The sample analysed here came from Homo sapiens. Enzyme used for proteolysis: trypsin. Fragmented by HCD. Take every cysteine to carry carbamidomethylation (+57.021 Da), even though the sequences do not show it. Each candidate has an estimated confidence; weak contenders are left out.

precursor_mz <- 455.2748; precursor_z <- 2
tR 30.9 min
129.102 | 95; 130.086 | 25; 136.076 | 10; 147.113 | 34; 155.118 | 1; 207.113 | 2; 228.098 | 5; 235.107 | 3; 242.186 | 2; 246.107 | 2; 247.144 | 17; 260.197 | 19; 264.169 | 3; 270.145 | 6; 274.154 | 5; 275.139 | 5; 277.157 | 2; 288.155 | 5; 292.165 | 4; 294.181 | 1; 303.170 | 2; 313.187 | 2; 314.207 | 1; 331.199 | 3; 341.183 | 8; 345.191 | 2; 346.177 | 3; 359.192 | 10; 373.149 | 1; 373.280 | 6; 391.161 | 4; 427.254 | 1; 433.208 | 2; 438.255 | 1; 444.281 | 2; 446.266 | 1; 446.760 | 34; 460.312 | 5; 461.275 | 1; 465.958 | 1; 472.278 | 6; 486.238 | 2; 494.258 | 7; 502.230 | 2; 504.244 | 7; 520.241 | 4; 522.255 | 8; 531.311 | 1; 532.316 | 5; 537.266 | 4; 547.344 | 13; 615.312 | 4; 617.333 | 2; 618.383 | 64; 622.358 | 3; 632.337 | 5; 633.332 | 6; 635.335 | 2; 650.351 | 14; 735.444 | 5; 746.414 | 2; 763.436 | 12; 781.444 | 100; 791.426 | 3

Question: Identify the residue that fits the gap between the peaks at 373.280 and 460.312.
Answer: A gap of 87.032 fits serine (S), residue mass 87.032.

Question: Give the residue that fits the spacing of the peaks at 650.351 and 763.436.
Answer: The separation is 113.085, consistent with leucine or isoleucine (L/I) at residue mass 113.084.

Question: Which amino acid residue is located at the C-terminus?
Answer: The residue is lysine (K).

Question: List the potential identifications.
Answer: KYASSLLK [very strong]

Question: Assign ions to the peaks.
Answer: 147.11 -> y1, 260.20 -> y2, 373.28 -> y3, 460.31 -> y4, 547.34 -> y5, 618.38 -> y6, 781.44 -> y7, 292.17 -> b2, 537.27 -> b5, 650.35 -> b6, 763.44 -> b7, 129.10 -> y1-18, 130.09 -> y1-17, 242.19 -> y2-18, 274.15 -> b2-18, 275.14 -> b2-17, 345.19 -> b3-18, 346.18 -> b3-17, 433.21 -> b4-17, 520.24 -> b5-17, 632.34 -> b6-18, 746.41 -> b7-17, 264.17 -> a2, 622.36 -> a6, 735.44 -> a7, 446.27 -> p-18^2+, 446.76 -> p-17^2+, 207.11 -> internal YA-28, 228.10 -> internal ASS-18, 235.11 -> internal YA, 246.11 -> internal ASS, 270.15 -> internal SSL-18, 288.16 -> internal SSL, 314.21 -> internal SLL, 359.19 -> internal ASSL, 136.08 -> imm. Y

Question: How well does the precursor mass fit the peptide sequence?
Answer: m/z (calc) = 455.2738; error = +2.1 ppm.

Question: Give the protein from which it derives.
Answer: Putative segment polarity protein dishevelled homolog DVL1P1 (DVL1P1, P54792), residues 444 to 451; it is shared, with other genes numbering 1.